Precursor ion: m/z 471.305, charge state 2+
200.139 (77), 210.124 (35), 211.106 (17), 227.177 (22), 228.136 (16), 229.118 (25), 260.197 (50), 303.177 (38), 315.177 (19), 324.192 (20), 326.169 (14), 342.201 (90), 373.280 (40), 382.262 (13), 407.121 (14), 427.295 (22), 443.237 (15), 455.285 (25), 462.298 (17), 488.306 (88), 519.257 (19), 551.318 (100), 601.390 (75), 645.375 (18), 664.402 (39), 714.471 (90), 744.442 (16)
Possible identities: {"QVLLDLLK": "99%"}
PTMs: none
Molecular formula: C44H80N10O12
Intensity explained: 81%
Neutral mass: 940.595 Da
Residues whose order the peaks leave open: Q1-V2, L7-K8
Peak labels: a2 = 200.139; b2-H2O = 210.124; b2-NH3 = 211.106; LL internal = 227.177; b2 = 228.136; LD internal = 229.118; y2 = 260.197; b3-NH3 = 324.192; LLD internal = 342.201; y3 = 373.280; LLDL internal = 455.285; precursor-H2O++ = 462.298; y4 = 488.306; b5-H2O = 551.318; y5 = 601.390; b6-H2O = 664.402; y6 = 714.471

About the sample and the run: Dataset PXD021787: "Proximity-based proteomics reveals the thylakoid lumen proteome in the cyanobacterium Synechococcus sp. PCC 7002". Organisms in this study: Synechococcus sp. and Picosynechococcus sp. PCC 7002. Experimental condition: strain: PCC 7002; material: cells; medium: A+ medium, 37 °C, continuous light; treatment: biotin-phenol 2.5 mM 30 min then H2O2 10 mM 1 min (APEX2 labelling); extract: streptavidin enrichment of biotinylated proteins, on-bead trypsin digest. enzyme=trypsin. Instrument of acquisition: Q Exactive HF-X. Processing: isotope clusters collapsed and converted to charge 1; other peaks left as measured.